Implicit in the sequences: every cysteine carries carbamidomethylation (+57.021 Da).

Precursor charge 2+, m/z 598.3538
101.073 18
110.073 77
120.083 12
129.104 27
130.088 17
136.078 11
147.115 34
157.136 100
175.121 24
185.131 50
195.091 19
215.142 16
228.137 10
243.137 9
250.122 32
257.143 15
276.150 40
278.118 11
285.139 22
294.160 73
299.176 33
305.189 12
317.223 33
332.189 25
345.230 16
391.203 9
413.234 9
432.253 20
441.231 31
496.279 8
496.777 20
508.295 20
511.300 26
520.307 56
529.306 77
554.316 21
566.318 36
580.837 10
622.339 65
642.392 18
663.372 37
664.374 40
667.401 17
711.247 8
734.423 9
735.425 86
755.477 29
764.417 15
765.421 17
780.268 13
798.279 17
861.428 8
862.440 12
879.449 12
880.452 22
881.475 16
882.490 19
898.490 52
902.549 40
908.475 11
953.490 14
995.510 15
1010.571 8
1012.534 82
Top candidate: GVHFILPN[Deamidated]GIK
Confidence in the match: 0.98
Modifications: deamidation on N8 | Monoisotopic mass: 1194.6761 Da | Explained intensity: 36% | Bond coverage: 8 of 10 | Protein match: Mannose-6-phosphate isomerase (manA, A0AAW8R8Z0) | Species: Carnobacterium divergens
Fragment matches:
  110.073 H immonium
  120.083 F immonium
  129.104 a2
  130.088 y1-17
  147.115 y1
  276.150 b3-18
  294.160 b3
  317.223 y3
  413.234 a4
  432.253 y4
  441.231 b4
  520.307 y9^2+
  529.306 y5
  554.316 b5
  642.392 y6
  667.401 b6
  755.477 y7
  902.549 y8

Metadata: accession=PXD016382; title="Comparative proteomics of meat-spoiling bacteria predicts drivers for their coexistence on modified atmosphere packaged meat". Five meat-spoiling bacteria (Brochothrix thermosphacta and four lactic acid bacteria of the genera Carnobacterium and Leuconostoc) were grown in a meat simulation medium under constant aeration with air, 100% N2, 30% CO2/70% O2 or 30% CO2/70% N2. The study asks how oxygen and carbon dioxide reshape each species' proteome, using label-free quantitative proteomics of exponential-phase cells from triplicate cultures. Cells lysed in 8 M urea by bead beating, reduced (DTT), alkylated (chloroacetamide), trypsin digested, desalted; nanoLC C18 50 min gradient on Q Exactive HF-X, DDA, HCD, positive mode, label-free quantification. Experimental condition: material: bacterial cells; medium: meat simulation medium; time: exponential growth phase. Proteolytic enzyme: trypsin. Peptides were fragmented with HCD and the spectra were recorded on Q Exactive HF-X.